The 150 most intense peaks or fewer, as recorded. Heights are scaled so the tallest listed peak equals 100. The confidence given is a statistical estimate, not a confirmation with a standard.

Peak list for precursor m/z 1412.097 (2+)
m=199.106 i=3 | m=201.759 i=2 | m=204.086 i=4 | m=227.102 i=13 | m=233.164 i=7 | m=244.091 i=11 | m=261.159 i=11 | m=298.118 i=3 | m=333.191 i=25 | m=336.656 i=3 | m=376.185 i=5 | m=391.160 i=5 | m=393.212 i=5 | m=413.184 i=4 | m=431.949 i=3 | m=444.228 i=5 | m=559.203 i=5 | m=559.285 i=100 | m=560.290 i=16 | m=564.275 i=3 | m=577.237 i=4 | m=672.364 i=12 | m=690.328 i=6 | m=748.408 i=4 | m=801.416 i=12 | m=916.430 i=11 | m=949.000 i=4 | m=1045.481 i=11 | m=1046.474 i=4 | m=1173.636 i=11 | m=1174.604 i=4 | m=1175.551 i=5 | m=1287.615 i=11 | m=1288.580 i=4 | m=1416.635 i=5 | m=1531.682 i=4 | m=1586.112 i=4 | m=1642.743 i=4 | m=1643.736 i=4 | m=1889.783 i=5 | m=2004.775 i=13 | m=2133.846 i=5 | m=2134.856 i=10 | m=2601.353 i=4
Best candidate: LFDQWEDNDEDELEEDELPEWK
Confidence: confident, 99%
Calculated mass: 2822.1719 Da; Explained intensity: 81%
Ions assigned:
| m/z | ion |
|---|---|
| 333.19 | y2 |
| 559.29 | y4 |
| 672.36 | y5 |
| 801.42 | y6 |
| 916.43 | y7 |
| 1045.48 | y8 |
| 1287.62 | y10 |
| 1416.64 | y11 |
| 1531.68 | y12 |
| 1889.78 | y15 |
| 2133.85 | y17 |
| 261.16 | b2 |
| 376.19 | b3 |
| 690.33 | b5 |
| 444.23 | y3-H2O |
| 1642.74 | y13-H2O |
| 2004.78 | b16-H2O |
| 233.16 | a2 |
| 199.11 | internal PE-CO |
| 227.10 | internal PE |
| 244.09 | internal DQ |
| 391.16 | internal FDQ |
| 413.18 | internal PEW |
| 577.24 | internal FDQW |
| 560.29 | y4 isotope |
| 1643.74 | y13-H2O isotope |
| 2134.86 | y17 isotope |

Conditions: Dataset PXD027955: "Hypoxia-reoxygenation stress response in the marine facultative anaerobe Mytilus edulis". This sample is of Mytilus edulis origin. Enzyme used for proteolysis: trypsin. Instrument = Q Exactive.